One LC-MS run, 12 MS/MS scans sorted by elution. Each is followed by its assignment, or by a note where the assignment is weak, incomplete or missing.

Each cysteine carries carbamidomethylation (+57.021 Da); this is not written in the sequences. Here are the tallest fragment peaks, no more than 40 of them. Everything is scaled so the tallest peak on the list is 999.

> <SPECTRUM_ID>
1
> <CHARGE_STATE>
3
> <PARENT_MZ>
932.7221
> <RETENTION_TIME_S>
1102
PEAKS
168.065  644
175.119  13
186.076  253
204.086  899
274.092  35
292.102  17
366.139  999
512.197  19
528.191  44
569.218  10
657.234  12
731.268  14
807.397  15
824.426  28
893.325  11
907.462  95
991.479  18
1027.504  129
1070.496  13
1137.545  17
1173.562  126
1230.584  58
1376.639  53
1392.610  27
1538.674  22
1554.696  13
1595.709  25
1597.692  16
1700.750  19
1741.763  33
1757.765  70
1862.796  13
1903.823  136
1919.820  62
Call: no peptide assigned

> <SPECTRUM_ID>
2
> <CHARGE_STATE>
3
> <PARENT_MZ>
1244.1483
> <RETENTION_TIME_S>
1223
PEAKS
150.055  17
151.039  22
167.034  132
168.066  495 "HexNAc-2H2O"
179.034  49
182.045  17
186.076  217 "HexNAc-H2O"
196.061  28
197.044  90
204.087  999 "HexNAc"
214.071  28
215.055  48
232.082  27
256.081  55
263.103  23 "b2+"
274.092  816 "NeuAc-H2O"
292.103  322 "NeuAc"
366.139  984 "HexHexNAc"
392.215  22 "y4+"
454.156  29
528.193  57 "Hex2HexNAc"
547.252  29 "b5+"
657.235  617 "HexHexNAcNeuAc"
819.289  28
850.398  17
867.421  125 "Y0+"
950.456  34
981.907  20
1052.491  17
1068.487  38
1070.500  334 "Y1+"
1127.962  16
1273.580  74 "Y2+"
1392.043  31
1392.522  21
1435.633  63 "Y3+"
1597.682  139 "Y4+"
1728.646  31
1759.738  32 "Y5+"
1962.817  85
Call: DFVN[Glycan:HexNAc5Hex6NeuAc3]ASSK at M+2 (confidence 0.90)
Modified residues: an N-glycan of composition HexNAc5Hex6NeuAc3 on N4

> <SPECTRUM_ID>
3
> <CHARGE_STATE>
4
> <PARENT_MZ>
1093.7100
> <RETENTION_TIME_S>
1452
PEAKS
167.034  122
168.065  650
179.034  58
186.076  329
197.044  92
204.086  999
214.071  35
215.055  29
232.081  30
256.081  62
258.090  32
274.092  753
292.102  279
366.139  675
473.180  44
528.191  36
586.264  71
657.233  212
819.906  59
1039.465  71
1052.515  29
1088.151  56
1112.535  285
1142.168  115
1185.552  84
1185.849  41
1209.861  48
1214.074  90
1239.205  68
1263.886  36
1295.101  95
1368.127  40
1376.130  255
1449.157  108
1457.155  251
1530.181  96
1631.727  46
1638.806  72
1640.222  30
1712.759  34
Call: unassigned

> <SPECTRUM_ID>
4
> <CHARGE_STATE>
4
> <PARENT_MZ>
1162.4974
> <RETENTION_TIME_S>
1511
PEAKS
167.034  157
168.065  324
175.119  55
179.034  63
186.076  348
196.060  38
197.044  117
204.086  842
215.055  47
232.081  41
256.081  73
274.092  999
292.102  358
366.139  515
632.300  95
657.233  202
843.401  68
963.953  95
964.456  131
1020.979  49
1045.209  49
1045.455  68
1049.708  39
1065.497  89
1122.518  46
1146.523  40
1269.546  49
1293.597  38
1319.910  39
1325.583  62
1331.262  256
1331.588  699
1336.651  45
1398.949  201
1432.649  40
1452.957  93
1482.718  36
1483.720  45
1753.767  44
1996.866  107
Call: not identified

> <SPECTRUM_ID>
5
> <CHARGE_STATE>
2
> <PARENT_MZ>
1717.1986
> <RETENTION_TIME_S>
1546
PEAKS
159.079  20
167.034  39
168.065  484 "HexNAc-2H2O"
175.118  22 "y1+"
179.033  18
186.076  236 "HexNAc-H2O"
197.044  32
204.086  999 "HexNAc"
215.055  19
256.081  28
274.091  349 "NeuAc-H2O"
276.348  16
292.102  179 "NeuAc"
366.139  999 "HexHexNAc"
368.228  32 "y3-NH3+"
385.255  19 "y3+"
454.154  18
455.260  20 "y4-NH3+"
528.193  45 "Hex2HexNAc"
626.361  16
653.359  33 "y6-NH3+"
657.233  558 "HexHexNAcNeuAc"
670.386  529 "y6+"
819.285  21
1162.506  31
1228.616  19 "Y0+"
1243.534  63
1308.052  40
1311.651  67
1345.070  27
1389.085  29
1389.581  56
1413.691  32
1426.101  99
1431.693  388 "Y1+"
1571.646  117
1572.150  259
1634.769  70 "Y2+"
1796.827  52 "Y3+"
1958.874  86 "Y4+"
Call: EN[Glycan:HexNAc4Hex5NeuAc2]ISDPTSPLR (confidence 0.90)
Modified residues: an N-glycan of composition HexNAc4Hex5NeuAc2 on N2

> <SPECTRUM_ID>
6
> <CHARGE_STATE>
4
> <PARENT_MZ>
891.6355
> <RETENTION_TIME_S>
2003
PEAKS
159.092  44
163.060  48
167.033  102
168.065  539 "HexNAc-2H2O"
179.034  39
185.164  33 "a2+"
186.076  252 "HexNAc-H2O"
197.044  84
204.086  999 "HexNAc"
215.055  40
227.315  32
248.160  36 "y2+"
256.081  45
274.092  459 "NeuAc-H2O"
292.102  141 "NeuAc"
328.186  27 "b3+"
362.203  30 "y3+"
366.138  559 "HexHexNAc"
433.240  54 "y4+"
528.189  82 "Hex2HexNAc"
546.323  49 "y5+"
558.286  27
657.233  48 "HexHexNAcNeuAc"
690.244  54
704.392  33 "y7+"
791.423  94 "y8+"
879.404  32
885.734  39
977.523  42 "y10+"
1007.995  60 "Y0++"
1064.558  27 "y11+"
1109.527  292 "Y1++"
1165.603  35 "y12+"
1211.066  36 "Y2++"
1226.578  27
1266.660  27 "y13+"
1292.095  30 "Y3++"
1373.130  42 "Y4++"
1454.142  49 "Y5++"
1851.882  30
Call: VIDFN[Glycan:HexNAc3Hex4NeuAc1]CTTSSVSSALANTK (confidence 0.90)
Modified residues: an N-glycan of composition HexNAc3Hex4NeuAc1 on N5

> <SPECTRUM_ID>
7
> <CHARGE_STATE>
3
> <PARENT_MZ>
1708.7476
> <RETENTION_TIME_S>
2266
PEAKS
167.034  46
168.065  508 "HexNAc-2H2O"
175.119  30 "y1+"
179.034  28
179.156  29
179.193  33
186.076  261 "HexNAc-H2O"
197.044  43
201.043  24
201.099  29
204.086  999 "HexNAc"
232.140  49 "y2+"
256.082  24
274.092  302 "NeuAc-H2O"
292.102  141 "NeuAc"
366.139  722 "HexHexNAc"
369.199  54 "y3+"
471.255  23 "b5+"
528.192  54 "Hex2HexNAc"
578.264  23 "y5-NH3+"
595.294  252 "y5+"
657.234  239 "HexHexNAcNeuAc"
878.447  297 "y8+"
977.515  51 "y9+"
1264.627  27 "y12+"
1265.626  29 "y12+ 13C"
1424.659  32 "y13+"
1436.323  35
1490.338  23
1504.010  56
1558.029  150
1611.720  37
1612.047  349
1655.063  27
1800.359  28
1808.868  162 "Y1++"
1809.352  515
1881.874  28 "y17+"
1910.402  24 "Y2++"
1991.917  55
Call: SLGNVNFTVSAEALESQELCGTEVPSVPEHGR plus an N-glycan near 1711 Da; its composition is open (confidence 0.90)

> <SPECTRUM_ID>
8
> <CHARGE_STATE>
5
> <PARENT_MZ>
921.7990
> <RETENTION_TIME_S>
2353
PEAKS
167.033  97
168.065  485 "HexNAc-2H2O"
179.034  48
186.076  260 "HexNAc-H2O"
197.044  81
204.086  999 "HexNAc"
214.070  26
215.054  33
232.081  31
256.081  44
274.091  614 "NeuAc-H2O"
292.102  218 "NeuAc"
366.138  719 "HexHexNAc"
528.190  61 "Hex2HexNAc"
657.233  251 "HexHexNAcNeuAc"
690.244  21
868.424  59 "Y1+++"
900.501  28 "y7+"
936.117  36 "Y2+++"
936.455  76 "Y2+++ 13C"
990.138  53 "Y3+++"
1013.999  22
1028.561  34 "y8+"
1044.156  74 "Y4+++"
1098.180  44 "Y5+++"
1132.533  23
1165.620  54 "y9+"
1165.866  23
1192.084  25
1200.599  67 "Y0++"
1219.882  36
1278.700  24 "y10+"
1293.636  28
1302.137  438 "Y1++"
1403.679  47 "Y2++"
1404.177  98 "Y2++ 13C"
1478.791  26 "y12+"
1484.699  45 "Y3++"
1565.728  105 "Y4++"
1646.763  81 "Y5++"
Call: FN[Glycan:HexNAc4Hex5NeuAc2]LTETSEAEIHQSFQHLLR (confidence 0.90)
Modified residues: an N-glycan of composition HexNAc4Hex5NeuAc2 on N2

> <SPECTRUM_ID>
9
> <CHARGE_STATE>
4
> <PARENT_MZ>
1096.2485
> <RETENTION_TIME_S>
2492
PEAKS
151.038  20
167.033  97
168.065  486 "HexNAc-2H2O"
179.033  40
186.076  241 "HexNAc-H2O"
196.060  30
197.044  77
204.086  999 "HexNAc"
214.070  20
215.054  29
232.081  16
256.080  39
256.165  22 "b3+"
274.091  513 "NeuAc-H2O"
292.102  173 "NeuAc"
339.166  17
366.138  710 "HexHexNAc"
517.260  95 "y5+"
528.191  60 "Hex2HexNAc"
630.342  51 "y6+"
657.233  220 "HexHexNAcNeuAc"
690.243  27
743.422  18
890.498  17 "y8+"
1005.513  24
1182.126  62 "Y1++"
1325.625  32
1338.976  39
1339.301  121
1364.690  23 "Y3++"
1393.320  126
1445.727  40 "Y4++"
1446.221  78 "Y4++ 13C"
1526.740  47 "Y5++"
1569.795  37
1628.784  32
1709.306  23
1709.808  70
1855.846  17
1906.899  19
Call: VVGVPYQGNATALFILPSEGK with an N-glycan of about 2222 Da, composition not settled (confidence 0.90)

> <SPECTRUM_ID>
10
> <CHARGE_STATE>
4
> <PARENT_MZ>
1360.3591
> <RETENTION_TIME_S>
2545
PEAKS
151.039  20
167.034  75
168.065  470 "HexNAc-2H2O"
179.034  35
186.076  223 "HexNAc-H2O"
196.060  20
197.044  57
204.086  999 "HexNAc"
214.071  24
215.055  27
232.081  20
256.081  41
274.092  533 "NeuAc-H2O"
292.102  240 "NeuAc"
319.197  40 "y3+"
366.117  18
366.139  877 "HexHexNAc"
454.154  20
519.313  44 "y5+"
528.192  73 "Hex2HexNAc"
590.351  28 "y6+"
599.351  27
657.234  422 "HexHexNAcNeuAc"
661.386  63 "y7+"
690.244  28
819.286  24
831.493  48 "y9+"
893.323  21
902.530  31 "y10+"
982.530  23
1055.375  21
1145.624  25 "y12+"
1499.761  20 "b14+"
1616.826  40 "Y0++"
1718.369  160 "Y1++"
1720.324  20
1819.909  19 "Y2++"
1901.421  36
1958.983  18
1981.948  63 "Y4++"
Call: IQSPLFTLDANADIGN[Glycan:HexNAc4Hex5NeuAc2]GTTSANEAGIAASITAK at M+1 (confidence 0.90)
Modified residues: an N-glycan of composition HexNAc4Hex5NeuAc2 on N16

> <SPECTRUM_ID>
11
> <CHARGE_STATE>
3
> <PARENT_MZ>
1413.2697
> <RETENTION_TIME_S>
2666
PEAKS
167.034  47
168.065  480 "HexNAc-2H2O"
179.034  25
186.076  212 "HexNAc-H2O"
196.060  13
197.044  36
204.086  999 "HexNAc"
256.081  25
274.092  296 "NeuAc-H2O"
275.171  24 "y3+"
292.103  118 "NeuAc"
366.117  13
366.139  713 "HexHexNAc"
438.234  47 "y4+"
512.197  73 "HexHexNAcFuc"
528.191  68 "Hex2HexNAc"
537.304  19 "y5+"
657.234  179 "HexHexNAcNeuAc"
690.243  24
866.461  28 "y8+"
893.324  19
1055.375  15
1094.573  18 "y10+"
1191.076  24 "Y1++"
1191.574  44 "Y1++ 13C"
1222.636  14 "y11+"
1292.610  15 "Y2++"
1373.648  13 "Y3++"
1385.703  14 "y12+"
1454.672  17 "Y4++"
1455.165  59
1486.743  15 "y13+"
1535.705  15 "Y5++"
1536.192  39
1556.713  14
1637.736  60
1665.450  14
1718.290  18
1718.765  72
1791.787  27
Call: SLTFN[Glycan:HexNAc4Hex5Fuc1NeuAc1]ETYQDISELVYGAK (confidence 0.90)
Modified residues: an N-glycan of composition HexNAc4Hex5Fuc1NeuAc1 on N5

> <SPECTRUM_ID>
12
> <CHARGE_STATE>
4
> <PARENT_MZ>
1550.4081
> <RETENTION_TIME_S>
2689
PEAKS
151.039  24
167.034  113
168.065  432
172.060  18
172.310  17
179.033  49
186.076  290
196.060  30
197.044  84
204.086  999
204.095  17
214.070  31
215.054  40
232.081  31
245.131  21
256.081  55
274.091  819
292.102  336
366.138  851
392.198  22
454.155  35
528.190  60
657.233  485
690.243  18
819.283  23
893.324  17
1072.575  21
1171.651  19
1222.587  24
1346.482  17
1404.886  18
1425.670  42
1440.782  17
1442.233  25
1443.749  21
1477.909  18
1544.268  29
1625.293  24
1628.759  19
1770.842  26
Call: no peptide assigned

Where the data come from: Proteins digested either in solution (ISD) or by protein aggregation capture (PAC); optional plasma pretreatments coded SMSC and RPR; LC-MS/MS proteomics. The proteins underwent trypsin digestion. Fragment ions were generated by HCD.